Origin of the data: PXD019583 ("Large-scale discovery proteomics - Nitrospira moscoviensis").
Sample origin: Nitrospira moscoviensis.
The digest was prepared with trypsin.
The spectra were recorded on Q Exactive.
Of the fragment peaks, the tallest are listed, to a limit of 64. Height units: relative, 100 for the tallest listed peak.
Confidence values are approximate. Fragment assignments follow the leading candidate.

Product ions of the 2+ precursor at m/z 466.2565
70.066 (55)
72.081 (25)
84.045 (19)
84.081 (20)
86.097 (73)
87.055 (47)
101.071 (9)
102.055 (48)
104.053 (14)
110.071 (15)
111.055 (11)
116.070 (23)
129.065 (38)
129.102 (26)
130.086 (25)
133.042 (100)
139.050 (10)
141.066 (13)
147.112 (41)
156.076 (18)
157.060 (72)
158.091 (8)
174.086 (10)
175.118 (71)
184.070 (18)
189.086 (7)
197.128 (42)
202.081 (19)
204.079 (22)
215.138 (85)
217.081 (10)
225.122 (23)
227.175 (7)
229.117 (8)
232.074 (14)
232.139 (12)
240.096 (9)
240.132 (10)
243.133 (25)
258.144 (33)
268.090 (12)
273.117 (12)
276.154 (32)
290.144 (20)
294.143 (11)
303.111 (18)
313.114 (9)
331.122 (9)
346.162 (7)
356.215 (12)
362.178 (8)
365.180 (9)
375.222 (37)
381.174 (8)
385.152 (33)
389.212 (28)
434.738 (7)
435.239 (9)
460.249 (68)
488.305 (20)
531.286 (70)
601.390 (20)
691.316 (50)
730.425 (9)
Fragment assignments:
- 147.112: y1
- 276.154: y2
- 375.222: y3
- 488.305: y4
- 601.390: y5
- 730.425: y6
- 202.081: b2
- 331.122: b3
- 129.102: y1-H2O
- 130.086: y1-NH3
- 258.144: y2-H2O
- 184.070: b2-H2O
- 313.114: b3-H2O
- 87.055: a1
- 174.086: a2
- 356.215: internal-ELI
- 72.081: imm V
- 84.045: imm E-H2O
- 84.081: imm K-NH3
- 86.097: imm L/I
- 102.055: imm E
Sequences that fit:
* [+57.0215]-GSELIVEK (likely)
Measured neutral mass: 930.498 Da